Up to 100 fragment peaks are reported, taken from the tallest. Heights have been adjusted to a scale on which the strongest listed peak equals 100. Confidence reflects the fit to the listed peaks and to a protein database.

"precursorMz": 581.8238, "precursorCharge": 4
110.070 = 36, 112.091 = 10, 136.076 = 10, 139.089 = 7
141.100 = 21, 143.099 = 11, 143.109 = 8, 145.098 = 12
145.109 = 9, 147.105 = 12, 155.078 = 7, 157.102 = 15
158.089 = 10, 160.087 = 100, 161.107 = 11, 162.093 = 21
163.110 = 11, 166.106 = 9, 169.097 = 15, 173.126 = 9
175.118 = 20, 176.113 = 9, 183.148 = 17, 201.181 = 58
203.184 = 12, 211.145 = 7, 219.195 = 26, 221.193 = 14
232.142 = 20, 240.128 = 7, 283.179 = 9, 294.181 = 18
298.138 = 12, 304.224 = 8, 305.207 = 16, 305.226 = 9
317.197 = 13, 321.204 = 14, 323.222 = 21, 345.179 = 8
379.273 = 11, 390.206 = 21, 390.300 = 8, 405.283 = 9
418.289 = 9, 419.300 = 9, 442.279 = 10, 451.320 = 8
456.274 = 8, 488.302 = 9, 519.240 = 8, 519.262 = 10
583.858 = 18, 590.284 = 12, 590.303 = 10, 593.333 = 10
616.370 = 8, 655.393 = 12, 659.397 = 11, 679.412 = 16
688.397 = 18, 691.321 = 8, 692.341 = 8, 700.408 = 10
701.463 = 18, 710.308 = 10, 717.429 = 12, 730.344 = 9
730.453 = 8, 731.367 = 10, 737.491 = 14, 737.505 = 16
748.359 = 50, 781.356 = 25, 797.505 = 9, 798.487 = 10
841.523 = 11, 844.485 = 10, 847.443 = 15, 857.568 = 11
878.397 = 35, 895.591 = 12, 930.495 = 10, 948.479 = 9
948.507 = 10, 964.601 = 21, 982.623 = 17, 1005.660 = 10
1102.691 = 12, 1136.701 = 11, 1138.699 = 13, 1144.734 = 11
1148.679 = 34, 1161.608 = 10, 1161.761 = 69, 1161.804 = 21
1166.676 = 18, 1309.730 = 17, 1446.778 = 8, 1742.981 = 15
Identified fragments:
175.118 y1
390.206 y3
519.262 y4
590.284 y5
748.359 y7
847.443 y8
948.479 y9
737.505 b1
895.591 b3
982.623 b4
1166.676 b6
583.858 b6^2+
730.344 y7-H2O
964.601 b4-H2O
1148.679 b6-H2O
730.453 b9-H2O^2+
Match: (itraq8)-K(itraq8)ASSPSPLTVGTAESQR
Est. probability: 90%
Mods: an iTRAQ 8-plex tag on the N-terminus and an iTRAQ 8-plex tag on K1
Chemical formula: C85[13C]14H170N28[15N]2O33
Calculated monoisotopic mass: 2323.2957 Da
Error: -12.7 ppm
Bonds covered: 11 of 16
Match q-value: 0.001
Protein match: mRNA-decapping enzyme 1A (Dcp1a, Q91YD3)
Organism: Mus musculus
Observed mass: 2323.266 Da
Order not fixed by the main ion series: A2-S3, P5-S6, P7-L8, G11-T12, S15-Q16

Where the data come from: The specimen is from Mus musculus. Sample conditions: material: cultured fibroblast cells; time: 24 h treatment; medium: DMEM with 10% fetal bovine serum; mixed in run: normal NIH-3T3 and Ras-transformed NIH-3T3 cells treated with vehicle (DMSO), geldanamycin, PU-H71 or pochoxime A. The sample was digested using trypsin. The mass spectrometer used for acquisition was TripleTOF 5600.